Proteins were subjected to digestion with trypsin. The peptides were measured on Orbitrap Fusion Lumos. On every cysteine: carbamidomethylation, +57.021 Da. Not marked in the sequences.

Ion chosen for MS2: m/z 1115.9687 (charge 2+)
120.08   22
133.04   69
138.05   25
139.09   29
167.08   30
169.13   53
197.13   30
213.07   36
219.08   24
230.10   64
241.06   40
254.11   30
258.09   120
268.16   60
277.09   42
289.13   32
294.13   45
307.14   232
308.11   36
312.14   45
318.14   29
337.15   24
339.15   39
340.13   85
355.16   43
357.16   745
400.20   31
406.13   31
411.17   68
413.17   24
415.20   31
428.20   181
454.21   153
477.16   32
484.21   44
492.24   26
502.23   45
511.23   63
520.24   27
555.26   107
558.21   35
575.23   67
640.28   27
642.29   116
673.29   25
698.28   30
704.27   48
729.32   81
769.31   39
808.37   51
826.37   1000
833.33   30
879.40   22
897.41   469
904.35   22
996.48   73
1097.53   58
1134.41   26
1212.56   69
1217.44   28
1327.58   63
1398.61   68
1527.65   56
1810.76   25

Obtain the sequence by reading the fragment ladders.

The precursor at m/z 1115.9687, charge 2+, has a neutral mass of 2229.923 Da.

Start at 19.018 (water plus a proton) and follow the y series from the C-terminus:
y2 307.14: +288.12 = tentatively C(+57.02) + K, order unknown
y3 454.21: +147.07 = F
y4 555.26: +101.05 = T
y5 642.29: +87.03 = S
y6 729.32: +87.03 = S
y7 826.37: +97.05 = P
y8 897.41: +71.04 = A
y9 996.48: +99.07 = V
y10 1097.53: +101.05 = T
y11 1212.56: +115.03 = D
y12 1327.58: +115.02 = D
y13 1398.61: +71.03 = A
y14 1527.65: +129.04 = E
Last y ion to whole peptide (MH+): 703.28 = a gap of unknown composition

Reading from the N-terminal end, the b series starts at a proton (1.007):
b2 258.09: +257.08 = tentatively C(+57.02) + P, or E + Q, order unknown
b3 357.16: +99.07 = V
b4 428.20: +71.04 = A
b5 575.23: +147.03 = M(+15.99)
b6 704.27: +129.04 = E
b8 904.35: +200.08 = tentatively A + E, order unknown
b10 1134.41: +230.06 = perhaps D + D

These singly charged ions give only part of the sequence: (257.08 Da)VAM[Oxidation]EEADDTVAPSSTF(288.12 Da).

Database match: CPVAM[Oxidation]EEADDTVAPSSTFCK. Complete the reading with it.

C[Carbamidomethyl]P weighs 257.083, for the gap of 257.08.
C[Carbamidomethyl]K weighs 288.126, for the gap of 288.12.
Whole peptide: calculated 2229.923 Da, measured 2229.923.

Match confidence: high, 99%
Identified fragments:
mz,ion
826.37,y7+
357.16,b3+
897.41,y8+
307.14,y2+
428.20,b4+
454.21,y3+
258.09,b2+
642.29,y5+
555.26,y4+
729.32,y6+
996.48,y9+
133.04,a1+
1212.56,y11+
1398.61,y13+
575.23,b5+
230.10,a2+
511.23,b5-CH4SO+
1327.58,y12+
268.16,int. PVA
1097.53,y10+
1527.65,y14+
169.13,int. PV-CO
704.27,b6+
277.09,int. M[Oxidation]E
769.31,b7-CH4SO+
339.15,b3-H2O+
308.11,int. FC
477.16,int. AM[Oxidation]EE
289.13,y2-H2O+
406.13,int. M[Oxidation]EE
415.20,int. PVAM[Oxidation]
400.20,a4+
197.13,int. PV
318.14,int. VAM[Oxidation]
1217.44,b11-H2O+
520.24,int. PSSTF
640.28,b6-CH4SO+
1134.41,b10+
219.08,int. AM[Oxidation]
879.40,y8-H2O+
120.08,imm. F
904.35,b8+